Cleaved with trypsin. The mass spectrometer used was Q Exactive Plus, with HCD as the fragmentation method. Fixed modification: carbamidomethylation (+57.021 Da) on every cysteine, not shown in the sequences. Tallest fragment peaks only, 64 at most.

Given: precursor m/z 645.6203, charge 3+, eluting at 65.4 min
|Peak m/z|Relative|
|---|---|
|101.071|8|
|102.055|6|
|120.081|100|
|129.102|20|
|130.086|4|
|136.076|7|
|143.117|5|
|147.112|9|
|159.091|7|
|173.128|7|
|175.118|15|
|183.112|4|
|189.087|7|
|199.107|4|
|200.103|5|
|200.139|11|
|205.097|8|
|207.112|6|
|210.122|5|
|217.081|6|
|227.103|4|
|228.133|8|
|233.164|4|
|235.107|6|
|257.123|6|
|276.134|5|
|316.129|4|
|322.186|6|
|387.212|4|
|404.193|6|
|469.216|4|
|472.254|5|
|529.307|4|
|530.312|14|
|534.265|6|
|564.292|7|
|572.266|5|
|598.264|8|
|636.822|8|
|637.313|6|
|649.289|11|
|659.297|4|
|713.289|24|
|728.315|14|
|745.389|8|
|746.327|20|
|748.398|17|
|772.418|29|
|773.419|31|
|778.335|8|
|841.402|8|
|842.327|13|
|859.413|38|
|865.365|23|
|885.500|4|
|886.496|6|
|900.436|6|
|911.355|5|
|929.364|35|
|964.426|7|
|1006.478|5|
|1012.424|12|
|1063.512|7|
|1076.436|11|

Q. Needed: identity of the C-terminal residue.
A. Residue: arginine (R).

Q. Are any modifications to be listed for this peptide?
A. Yes; oxidation on M14.

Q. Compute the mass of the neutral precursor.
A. 1933.839 Da, which is the difference m/z − 1.00728 multiplied by 3.

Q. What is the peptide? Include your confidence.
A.
1. KQEADSSLFSEDEM[+15.9949]FR (secure)

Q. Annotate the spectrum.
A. [(101.071, "imm. Q"), (102.055, "imm. E"), (120.081, "b2-H2O++"), (175.118, "y1+"), (189.087, "internal SE-CO"), (207.112, "internal FS-CO"), (217.081, "internal SE"), (235.107, "internal FS"), (322.186, "y2+"), (469.216, "y3+"), (534.265, "y4-CH4SO+"), (572.266, "b5+"), (598.264, "y4+"), (649.289, "y5-CH4SO+"), (659.297, "b6+"), (713.289, "y5+"), (728.315, "b7-H2O+"), (746.327, "b7+"), (778.335, "y6-CH4SO+"), (841.402, "b8-H2O+"), (842.327, "y6+"), (859.413, "b8+"), (865.365, "y7-CH4SO+"), (911.355, "y7-H2O+"), (929.364, "y7+"), (1006.478, "b9+"), (1076.436, "y8+")]

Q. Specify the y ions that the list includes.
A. y1, y2, y3, y4, y5, y6, y7 and y8.

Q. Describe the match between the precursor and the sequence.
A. Referenced to the computed m/z of 645.6194, the error is +1.4 ppm.